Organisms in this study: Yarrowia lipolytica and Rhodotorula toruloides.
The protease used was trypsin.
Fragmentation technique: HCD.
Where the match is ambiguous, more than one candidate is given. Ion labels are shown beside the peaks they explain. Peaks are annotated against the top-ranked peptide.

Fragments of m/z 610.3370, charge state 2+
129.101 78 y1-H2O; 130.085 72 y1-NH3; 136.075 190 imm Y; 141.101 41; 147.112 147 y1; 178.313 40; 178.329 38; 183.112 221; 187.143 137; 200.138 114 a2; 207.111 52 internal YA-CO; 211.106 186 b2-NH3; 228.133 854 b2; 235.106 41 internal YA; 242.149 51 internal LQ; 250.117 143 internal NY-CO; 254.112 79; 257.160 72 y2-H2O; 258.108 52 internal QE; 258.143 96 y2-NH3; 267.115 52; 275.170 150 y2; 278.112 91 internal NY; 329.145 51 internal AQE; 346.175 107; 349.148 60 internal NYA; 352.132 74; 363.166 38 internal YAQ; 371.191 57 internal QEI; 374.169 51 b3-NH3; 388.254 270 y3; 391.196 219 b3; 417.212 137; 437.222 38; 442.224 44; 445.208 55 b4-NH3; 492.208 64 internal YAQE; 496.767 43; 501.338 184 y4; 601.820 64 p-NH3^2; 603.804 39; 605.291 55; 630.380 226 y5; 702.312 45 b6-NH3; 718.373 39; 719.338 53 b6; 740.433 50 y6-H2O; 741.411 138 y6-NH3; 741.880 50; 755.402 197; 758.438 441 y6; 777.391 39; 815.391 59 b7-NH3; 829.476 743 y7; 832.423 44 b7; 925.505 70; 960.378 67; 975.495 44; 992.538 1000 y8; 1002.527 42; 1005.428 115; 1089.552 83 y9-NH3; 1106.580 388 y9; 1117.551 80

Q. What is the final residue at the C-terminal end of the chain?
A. Residue: lysine (K).

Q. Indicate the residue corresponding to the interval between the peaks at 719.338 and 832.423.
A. The step is 113.085; leucine or isoleucine (L/I) has residue mass 113.084 and matches it.

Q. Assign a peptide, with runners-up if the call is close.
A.
* INYAQEILQK (prob. 99%)

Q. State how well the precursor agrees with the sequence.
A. Calc. m/z 610.3377, error -1.1 ppm.

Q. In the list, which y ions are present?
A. y1, y2, y3, y4, y5, y6, y7, y8 and y9.